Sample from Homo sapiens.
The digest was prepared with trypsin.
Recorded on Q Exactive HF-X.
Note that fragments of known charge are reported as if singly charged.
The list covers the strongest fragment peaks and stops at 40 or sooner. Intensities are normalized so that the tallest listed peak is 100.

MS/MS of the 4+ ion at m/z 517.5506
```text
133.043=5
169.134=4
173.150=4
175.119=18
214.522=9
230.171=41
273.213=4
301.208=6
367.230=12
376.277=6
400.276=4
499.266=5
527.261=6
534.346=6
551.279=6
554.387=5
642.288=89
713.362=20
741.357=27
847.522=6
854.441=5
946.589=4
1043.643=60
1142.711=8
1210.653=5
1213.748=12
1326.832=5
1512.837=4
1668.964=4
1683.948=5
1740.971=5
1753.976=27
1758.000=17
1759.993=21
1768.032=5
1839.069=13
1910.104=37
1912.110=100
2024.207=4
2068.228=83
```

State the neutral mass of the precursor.
Neutral mass = 4 × (m/z − 1.00728) = 2066.173 Da.

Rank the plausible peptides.
(+229.16)-HC(+57.02)DVLAVPVK(+229.16)VTDR
Match confidence: 0.99

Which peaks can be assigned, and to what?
{"642.29": "b3+", "1043.64": "y7+", "230.17": "intact tag", "741.36": "b4+", "713.36": "a4+", "175.12": "y1+", "367.23": "b1+", "1213.75": "y9+", "1142.71": "y8+", "847.52": "y5+", "527.26": "b2+", "854.44": "b5+", "499.27": "a2+", "554.39": "internal PVK(+229.16)", "1326.83": "y10+", "133.04": "Imm-C(cam)", "946.59": "y6+"}

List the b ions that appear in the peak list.
b1, b2, b3, b4 and b5.

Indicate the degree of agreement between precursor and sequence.
Calculation gives m/z 517.5501, hence an error of +1.0 ppm.